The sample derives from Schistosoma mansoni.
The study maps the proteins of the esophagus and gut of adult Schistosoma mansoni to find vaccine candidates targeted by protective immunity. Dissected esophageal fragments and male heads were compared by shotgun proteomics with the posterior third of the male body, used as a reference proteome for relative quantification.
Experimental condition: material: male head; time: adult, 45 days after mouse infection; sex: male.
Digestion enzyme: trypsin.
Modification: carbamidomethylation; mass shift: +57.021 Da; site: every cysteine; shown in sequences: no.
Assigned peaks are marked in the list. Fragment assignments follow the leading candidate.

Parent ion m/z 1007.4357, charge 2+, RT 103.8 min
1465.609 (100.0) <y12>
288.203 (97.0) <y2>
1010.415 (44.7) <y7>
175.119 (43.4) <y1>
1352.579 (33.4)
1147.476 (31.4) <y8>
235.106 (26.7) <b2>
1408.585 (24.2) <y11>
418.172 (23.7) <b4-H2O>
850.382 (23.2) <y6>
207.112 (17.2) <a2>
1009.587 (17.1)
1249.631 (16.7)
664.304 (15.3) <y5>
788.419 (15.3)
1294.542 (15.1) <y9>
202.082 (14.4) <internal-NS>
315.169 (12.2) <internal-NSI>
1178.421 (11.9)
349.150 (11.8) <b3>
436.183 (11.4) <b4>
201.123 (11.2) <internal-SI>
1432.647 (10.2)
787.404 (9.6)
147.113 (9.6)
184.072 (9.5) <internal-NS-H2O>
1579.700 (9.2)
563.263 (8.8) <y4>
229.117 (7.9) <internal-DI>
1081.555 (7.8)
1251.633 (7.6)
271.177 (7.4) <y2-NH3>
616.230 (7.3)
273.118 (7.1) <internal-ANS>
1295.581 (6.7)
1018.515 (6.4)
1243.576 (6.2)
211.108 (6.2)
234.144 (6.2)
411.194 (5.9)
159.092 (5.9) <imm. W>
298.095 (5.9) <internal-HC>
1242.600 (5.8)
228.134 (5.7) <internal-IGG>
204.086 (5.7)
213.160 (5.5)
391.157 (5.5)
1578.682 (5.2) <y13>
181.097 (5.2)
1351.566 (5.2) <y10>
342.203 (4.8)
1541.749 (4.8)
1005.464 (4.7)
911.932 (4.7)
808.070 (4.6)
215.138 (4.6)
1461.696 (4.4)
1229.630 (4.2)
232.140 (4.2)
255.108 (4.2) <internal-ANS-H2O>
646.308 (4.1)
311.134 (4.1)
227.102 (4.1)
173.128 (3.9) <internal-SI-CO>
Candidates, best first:
1) YANSIGGGFHCWTCDIR (very high)
Mods: only the fixed ones
Chemical formula: C87H124N26O26S2
Theoretical neutral mass: 2012.8622 Da
Error: -2.6 ppm
Bonds covered: 14 of 16
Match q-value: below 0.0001
Species: Schistosoma mansoni
Order not fixed by the main ion series: Y1-A2, C14-D15